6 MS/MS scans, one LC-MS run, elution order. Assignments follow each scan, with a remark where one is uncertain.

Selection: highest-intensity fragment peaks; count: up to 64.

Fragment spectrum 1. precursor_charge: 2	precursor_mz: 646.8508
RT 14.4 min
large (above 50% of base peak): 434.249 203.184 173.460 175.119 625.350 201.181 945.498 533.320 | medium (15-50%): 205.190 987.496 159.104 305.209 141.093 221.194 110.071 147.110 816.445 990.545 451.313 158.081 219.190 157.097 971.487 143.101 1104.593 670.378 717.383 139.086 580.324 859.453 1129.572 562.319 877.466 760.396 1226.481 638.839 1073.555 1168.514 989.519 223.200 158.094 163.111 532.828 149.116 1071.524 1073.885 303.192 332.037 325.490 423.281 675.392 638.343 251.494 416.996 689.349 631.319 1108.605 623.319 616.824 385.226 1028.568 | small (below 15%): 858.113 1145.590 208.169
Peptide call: not identified
Neutral mass: 1291.687 Da

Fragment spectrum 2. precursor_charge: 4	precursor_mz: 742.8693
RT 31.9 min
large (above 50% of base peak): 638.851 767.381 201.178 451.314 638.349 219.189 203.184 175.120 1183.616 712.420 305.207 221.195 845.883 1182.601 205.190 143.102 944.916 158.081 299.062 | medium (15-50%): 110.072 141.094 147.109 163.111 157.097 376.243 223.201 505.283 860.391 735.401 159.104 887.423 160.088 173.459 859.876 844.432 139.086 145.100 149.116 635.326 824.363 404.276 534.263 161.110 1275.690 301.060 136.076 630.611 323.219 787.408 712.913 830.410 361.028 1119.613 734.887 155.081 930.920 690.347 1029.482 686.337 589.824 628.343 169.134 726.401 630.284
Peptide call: [iTRAQ8plex]-AEFDPGQDTYQHPPK[iTRAQ8plex]DSSGQR (probable, 90%)
Modified residues: an iTRAQ 8-plex tag on the N-terminus and an iTRAQ 8-plex tag on K15 | Molecular formula: C114[13C]14H194N36[15N]2O43 | Calculated mass: 2967.4572 Da | Explained intensity: 21% | Neutral mass: 2967.448 Da
Peak labels:
| m/z | ion |
|---|---|
| 110.072 | immonium H |
| 136.076 | immonium Y |
| 175.120 | y1 |
| 376.243 | b1 |
| 505.283 | b2 |
| 534.263 | y5 |
| 589.824 | y8++ |
| 638.349 | y9++ |
| 638.851 | y9++ isotope |
| 767.381 | b4 |
| 1275.690 | y9 |

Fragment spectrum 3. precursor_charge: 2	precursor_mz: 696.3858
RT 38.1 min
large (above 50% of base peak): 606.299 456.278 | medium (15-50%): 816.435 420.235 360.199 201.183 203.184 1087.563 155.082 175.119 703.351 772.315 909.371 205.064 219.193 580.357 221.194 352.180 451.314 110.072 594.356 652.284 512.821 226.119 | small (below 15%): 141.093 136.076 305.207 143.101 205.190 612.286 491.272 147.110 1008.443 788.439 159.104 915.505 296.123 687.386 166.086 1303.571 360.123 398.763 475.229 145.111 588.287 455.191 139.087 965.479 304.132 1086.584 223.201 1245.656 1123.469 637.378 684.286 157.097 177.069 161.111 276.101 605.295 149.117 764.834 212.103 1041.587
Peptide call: none found
Neutral mass: 1390.757 Da

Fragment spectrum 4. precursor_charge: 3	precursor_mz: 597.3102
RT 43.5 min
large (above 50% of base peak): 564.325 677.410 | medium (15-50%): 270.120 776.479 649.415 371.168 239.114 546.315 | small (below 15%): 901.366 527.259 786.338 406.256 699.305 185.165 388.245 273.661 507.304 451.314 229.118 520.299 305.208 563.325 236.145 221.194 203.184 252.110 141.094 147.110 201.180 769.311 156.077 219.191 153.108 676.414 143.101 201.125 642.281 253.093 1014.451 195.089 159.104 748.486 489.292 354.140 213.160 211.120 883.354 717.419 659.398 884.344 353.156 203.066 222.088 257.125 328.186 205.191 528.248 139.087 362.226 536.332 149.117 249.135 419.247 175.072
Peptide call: none found
Neutral mass: 1788.909 Da

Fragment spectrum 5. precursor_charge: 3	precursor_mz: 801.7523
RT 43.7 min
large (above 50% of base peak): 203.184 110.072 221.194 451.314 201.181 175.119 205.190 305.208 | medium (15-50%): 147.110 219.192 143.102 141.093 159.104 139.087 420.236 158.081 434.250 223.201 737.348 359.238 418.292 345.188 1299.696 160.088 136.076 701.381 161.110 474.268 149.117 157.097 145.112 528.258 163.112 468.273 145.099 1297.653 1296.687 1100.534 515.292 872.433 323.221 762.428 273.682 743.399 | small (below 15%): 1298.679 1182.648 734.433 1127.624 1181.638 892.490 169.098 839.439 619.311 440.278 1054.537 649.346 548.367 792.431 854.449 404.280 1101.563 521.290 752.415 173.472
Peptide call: no confident match
Neutral mass: 2402.235 Da

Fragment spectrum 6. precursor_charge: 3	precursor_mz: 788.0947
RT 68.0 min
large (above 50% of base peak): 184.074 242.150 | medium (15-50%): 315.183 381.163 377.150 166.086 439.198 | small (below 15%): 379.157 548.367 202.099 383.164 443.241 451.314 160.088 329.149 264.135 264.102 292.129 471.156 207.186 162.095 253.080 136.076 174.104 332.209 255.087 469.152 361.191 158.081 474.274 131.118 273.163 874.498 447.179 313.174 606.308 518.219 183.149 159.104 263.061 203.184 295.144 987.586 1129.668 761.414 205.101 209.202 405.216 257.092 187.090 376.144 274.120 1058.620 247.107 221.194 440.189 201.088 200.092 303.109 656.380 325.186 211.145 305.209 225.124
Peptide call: unassigned
Neutral mass: 2361.262 Da

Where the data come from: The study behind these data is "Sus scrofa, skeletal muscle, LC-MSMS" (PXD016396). Sample: Sus scrofa domesticus. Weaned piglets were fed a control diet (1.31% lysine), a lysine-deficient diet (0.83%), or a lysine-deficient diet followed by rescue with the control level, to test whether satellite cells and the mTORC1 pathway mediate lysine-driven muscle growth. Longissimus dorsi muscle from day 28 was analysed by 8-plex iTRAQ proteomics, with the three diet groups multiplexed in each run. Muscle lysed in SDS/urea buffer with PMSF, reduced with TCEP, alkylated with iodoacetamide, trypsin digested, iTRAQ 8-plex labelled, pooled and fractionated; nano-LC-MS/MS on an Orbitrap instrument. The digest was prepared with trypsin. Fragmentation: HCD; instrument: Orbitrap Fusion.